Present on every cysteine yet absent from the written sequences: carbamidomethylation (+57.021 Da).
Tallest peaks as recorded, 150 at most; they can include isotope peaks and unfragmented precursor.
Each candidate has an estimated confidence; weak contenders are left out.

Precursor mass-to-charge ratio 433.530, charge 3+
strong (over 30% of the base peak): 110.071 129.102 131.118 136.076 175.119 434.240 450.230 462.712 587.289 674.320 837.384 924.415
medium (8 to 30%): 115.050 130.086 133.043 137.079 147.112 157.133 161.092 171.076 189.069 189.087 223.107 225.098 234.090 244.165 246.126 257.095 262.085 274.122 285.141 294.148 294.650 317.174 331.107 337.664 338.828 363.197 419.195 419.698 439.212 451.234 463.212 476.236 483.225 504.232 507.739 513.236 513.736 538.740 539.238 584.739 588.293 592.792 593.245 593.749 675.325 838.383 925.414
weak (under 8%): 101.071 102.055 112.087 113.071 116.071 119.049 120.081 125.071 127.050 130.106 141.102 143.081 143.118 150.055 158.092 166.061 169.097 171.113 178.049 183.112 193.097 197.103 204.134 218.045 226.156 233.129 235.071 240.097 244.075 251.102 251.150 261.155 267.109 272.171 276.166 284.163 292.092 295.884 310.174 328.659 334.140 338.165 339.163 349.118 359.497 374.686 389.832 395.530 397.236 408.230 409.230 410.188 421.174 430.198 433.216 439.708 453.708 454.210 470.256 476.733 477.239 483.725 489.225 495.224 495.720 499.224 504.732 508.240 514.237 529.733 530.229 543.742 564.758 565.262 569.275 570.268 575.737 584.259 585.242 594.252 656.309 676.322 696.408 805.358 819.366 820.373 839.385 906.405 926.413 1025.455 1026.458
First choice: LCTSYSHSSTR, probability 0.99
Formula: C52H83N17O20S; Monoisotopic mass: 1297.5721 Da; Bonds covered: 10 of 10; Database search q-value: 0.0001; Protein match: Golgi SNAP receptor complex member 1 (GOSR1, O95249); Protein's organism: Homo sapiens; Precursor neutral mass: 1297.568 Da; Order not shown by the fragments: none
Fragment matches:
110.07 → imm. H
112.09 → imm. R-NH3
133.04 → imm. C(cam)
136.08 → imm. Y
137.08 → imm. Y isotope
158.09 → y1-NH3+
161.09 → int. TS-CO
171.08 → int. TS-H2O
175.12 → y1+
189.09 → int. TS
197.10 → int. SH-CO
223.11 → int. SY-CO
225.10 → int. SH
234.09 → int. CT-CO
244.08 → int. CT-H2O
246.13 → a2+
251.10 → int. SY
262.09 → int. CT
274.12 → b2+
276.17 → y2+
285.14 → y5-H2O++
294.15 → y5++
294.65 → y5++ isotope
328.66 → y6-H2O++
331.11 → int. CTS-H2O
337.66 → y6++
338.17 → y6++ isotope
349.12 → int. CTS
363.20 → y3+
410.19 → y7-H2O++
419.20 → y7++
419.70 → y7++ isotope
450.23 → y4+
451.23 → y4+ isotope
453.71 → y8-H2O++
454.21 → y8-H2O++ isotope
462.71 → y8++
463.21 → y8++ isotope
504.23 → y9-H2O++
504.73 → y9-H2O++ isotope
513.24 → y9++
513.74 → y9++ isotope
514.24 → y9++ 2nd isotope
569.28 → y5-H2O+
584.74 → y10-NH3++
585.24 → y10-NH3++ isotope
587.29 → y5+
588.29 → y5+ isotope
593.25 → y10++
593.75 → y10++ isotope
594.25 → y10++ 2nd isotope
656.31 → y6-H2O+
674.32 → y6+
675.33 → y6+ isotope
819.37 → y7-H2O+
820.37 → y7-H2O+ isotope
837.38 → y7+
838.38 → y7+ isotope
839.39 → y7+ 2nd isotope
906.41 → y8-H2O+
924.42 → y8+
925.41 → y8+ isotope
926.41 → y8+ 2nd isotope
1025.46 → y9+
1026.46 → y9+ isotope

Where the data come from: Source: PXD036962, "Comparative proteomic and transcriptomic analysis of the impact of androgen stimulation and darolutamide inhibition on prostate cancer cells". Organism: Homo sapiens. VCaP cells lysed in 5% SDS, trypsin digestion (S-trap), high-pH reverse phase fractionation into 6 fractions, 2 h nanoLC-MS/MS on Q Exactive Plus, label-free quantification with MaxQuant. Sample details: strain: VCaP; material: prostate cancer cell line. Protease: trypsin. Mass spectrometer Q Exactive Plus, fragmentation HCD.